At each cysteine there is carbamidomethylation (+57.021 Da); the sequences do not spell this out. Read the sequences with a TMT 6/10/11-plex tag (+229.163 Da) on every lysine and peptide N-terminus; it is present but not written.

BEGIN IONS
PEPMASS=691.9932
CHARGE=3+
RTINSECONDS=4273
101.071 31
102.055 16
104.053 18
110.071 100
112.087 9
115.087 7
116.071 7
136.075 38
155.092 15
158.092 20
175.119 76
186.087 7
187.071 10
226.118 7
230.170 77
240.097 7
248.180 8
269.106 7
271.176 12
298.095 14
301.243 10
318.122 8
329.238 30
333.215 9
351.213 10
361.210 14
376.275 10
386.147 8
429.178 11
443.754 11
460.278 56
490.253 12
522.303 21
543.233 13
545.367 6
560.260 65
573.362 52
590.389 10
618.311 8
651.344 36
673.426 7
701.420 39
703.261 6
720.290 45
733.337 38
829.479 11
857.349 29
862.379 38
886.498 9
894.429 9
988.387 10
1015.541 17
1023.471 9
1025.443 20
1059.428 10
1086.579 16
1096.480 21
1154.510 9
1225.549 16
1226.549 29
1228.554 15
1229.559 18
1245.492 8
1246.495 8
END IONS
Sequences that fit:
* VMLQQGEAMHCPQCR, 0.99
Modifications: only the fixed ones; Molecular formula: C81[13C]4H141N26[15N]O25S4; Calculated monoisotopic mass: 2072.9579 Da; Mass error: -0.1 ppm; Explained intensity: 66%; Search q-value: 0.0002; From protein: RanBP-type and C3HC4-type zinc finger-containing protein 1 (Rbck1, Q9WUB0); Residues: 435-449; Protein's organism: Mus musculus; Precursor neutral mass: 2072.958 Da; Order not shown by the fragments: P12-C14
Ions assigned: 101.071: imm. Q, 102.055: imm. E, 104.053: imm. M, 110.071: imm. H, 112.087: imm. R-NH3, 158.092: y_1-NH3, 175.119: y_1, 186.087: int QG, 187.071: int GE, 226.118: int PQ, 230.170: whole tag, 269.106: int MH, 298.095: int HC, 301.243: a_1, 318.122: y_2-NH3, 329.238: b_1, 386.147: int CPQ, 429.178: y_6++, 460.278: b_2, 543.233: y_4-NH3, 545.367: a_3, 560.260: y_4, 573.362: b_3, 673.426: a_4, 701.420: b_4, 703.261: y_5-NH3, 720.290: y_5, 829.479: b_5, 857.349: y_6, 886.498: b_6, 988.387: y_7, 1015.541: b_7, 1059.428: y_8, 1086.579: b_8, 1245.492: y_10, 1246.495: y_10 isotope
Probably co-isolated: MEQDEYALR [z=2] - 490.253: b_2, 522.303: y_4, 618.311: b_3, 651.344: y_5, 733.337: b_4, 862.379: b_5, 894.429: y_7, 1023.471: y_8, 1025.443: b_6, 1096.480: b_7

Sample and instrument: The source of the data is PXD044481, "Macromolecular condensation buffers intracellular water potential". Sampled organism(s): Mus musculus. Recorded for this sample: material: primary lung fibroblasts; tmt channels: control, hypoosmotic, hyperosmotic, low temperature, high temperature (duplicates) mixed in one run. Enzymatic digestion was performed using trypsin. Note that the data were acquired on Q Exactive with HCD fragmentation.